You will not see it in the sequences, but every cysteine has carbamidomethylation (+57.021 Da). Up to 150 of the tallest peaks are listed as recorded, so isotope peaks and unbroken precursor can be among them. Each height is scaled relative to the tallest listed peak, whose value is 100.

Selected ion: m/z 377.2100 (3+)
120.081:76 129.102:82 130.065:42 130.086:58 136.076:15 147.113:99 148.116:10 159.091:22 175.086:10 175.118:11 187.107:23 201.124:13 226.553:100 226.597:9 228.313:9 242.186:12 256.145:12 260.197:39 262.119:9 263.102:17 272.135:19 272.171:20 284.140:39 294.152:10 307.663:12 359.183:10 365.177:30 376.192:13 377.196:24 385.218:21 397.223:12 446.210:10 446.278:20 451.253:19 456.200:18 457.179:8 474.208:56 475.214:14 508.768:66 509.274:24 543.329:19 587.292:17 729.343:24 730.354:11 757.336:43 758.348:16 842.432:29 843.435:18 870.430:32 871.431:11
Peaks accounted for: 147.113: y1; 260.197: y2; 446.278: y3; 543.329: y4; 272.171: y4^2+; 451.253: y6^2+; 508.768: y7^2+; 385.218: b3; 587.292: b4; 294.152: b4^2+; 870.430: b6; 129.102: y1-18; 130.086: y1-17; 242.186: y2-18; 201.124: a2; 842.432: a6; 397.223: internal-PWL; 474.208: internal-DRW(ox); 159.091: imm W; 148.116: y1 13C; 475.214: internal-DRW(ox) 13C; 509.274: y7^2+ 13C; 843.435: a6 13C; 871.431: b6 13C
Matches:
1. LDRW(ox)PWLK: 90%
Molecular formula: C55H80N14O12; Monoisotopic mass: 1128.6080 Da; Intensity explained: 54%; Bond coverage: 7 of 7; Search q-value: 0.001; Residues the ladder does not order: none

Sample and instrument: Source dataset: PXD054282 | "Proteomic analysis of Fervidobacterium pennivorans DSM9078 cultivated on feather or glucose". The specimen is from Fervidobacterium pennivorans DSM 9078. The sample: strain: DSM 9078; genome: CP003260. Proteolysis: trypsin. Data were collected on Orbitrap Exploris 480.